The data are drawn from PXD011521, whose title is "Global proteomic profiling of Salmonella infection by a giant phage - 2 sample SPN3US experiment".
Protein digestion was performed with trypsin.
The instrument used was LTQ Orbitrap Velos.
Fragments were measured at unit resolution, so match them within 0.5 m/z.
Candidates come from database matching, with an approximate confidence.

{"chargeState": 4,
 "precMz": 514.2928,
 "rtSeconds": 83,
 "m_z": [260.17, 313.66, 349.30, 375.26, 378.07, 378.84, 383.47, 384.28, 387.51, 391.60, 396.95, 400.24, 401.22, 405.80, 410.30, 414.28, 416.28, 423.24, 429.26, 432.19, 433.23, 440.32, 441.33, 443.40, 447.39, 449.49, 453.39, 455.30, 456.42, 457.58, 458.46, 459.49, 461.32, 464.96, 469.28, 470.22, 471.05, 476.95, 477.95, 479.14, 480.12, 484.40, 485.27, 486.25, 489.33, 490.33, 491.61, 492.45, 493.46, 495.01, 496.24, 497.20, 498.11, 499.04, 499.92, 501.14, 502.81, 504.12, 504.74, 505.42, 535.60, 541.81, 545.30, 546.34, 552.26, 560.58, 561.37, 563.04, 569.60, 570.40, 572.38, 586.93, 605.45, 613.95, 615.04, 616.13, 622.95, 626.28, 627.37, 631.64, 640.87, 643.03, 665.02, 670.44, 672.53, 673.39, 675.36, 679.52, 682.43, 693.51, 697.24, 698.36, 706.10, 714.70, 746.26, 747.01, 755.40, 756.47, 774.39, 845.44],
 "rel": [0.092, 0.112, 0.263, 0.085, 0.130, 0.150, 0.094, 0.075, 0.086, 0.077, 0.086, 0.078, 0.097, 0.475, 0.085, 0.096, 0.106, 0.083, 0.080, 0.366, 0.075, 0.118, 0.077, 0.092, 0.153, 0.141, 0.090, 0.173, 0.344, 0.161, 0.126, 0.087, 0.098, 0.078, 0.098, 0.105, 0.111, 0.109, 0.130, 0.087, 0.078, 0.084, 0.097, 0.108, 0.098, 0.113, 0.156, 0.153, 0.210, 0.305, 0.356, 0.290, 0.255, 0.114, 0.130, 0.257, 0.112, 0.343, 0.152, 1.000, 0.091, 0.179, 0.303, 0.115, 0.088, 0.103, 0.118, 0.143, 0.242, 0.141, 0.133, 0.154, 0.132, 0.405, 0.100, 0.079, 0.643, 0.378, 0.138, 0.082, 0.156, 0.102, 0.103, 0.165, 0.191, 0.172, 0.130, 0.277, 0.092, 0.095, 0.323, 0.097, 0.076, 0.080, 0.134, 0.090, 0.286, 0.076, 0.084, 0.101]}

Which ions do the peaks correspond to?
mz,ion
622.95,y12++
405.80,b8++
626.28,b6
432.19,y4
456.42,b9++
697.24,b7
545.30,y5
755.40,b15++
679.52,y13++
640.87,b13++
627.37,b6 isotope
572.38,y11++
605.45,b12++
440.32,b4
546.34,y5 isotope
845.44,y8
698.36,b7 isotope
260.17,y2
375.26,y3
774.39,y7
423.24,b4-NH3 or y8++
714.70,y14++
433.23,y4 isotope

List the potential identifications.
RLAVGEALTNIAATQIGDIK
Match confidence: almost certain, 99%

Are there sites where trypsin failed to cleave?
Missed after R1; count 1.

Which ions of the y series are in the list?
y2, y3, y4, y5, y7, y8, y11, y12, y13 and y14.

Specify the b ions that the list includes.
b4, b6, b7, b8, b9, b12, b13 and b15.

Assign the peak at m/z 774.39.
Ion: y7. m/z: 774.39. Corresponds to the last 7 residues (TQIGDIK), charge 1+.